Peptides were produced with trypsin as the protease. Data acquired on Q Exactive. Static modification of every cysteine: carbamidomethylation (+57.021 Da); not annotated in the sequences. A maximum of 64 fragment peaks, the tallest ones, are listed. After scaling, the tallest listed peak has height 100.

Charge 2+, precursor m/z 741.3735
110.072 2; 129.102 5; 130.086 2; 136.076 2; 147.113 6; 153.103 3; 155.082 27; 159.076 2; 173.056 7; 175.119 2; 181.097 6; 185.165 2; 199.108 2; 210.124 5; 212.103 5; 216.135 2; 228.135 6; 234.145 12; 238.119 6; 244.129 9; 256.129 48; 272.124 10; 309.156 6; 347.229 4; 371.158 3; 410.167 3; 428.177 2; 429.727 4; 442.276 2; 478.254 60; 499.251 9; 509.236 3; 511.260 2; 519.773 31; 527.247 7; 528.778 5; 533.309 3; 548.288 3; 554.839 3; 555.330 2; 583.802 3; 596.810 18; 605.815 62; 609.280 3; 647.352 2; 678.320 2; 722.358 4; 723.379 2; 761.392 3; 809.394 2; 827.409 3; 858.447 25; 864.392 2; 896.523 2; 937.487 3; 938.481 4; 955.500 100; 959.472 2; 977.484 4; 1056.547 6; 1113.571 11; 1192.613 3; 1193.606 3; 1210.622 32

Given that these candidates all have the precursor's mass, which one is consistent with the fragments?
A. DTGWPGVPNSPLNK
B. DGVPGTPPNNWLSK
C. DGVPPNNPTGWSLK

Best fit: B

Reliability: 99%
Annotated peaks: 129.102 y1-H2O; 130.086 y1-NH3; 147.113 y1; 155.082 internal PG; 159.076 internal GT; 173.056 b2; 181.097 internal TP-H2O; 199.108 internal TP; 212.103 internal PN; 216.135 y2-H2O; 234.145 y2; 238.119 internal PGT-H2O; 244.129 a3; 256.129 internal PGT; 272.124 b3; 309.156 internal PPN; 347.229 y3; 429.727 y7^2; 478.254 y8^2; 499.251 a6; 509.236 b6-H2O; 519.773 y9-H2O^2; 527.247 b6; 528.778 y9^2; 533.309 y4; 548.288 y10-H2O^2; 596.810 y11-H2O^2; 605.815 y11^2; 609.280 internal PPNNW; 647.352 y5; 722.358 internal PPNNWL; 761.392 y6; 858.447 y7; 937.487 y8-H2O; 938.481 y8-NH3; 955.500 y8; 1056.547 y9; 1113.571 y10; 1192.613 y11-H2O; 1193.606 y11-NH3; 1210.622 y11